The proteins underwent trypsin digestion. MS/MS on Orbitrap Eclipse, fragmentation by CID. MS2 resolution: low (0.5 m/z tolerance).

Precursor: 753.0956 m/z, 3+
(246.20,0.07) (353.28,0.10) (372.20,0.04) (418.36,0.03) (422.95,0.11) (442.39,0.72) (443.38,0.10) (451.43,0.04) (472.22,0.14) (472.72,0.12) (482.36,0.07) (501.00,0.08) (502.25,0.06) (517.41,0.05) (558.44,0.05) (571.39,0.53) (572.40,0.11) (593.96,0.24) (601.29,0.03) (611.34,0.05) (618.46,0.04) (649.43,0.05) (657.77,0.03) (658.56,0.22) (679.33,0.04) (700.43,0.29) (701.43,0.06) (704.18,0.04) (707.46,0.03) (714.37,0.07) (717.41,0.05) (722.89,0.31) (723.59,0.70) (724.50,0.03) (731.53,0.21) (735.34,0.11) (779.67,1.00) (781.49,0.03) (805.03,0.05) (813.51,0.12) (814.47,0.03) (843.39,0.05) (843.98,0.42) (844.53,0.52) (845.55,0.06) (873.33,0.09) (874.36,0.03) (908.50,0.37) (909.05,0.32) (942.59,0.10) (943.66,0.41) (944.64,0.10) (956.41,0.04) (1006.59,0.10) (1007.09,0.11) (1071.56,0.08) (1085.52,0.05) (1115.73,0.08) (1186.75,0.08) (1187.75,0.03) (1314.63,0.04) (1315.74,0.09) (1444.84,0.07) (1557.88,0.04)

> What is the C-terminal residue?
Alanine, written A.

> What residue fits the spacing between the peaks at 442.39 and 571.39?
The spacing of 129.00 matches glutamate (E), whose residue mass is 129.04.

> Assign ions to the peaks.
{"246.20": "y2", "442.39": "y4", "571.39": "y5", "700.43": "y6", "813.51": "y7", "942.59": "y8", "1071.56": "y9", "1314.63": "y12", "657.77": "y12^2", "707.46": "y13^2", "418.36": "b1", "517.41": "b2", "618.46": "b3", "731.53": "b4", "422.95": "b5^2", "943.66": "b6", "1115.73": "b8", "1186.75": "b9", "593.96": "b9^2", "1315.74": "b10", "658.56": "b10^2", "1444.84": "b11", "722.89": "b11^2", "1557.88": "b12", "779.67": "b12^2", "843.98": "b13^2", "908.50": "b14^2", "1006.59": "b16^2", "443.38": "y4 iso1", "572.40": "y5 iso1", "701.43": "y6 iso1", "814.47": "y7 iso1", "944.64": "b6 iso1", "1187.75": "b9 iso1"}

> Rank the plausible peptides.
[+304.2071]-LVTILVGDAEEIEEPVRA
Certainty: highly likely
Alternatives: -

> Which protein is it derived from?
Zinc protease (KY5_5974, A0A291QHB9), residues 433 to 450.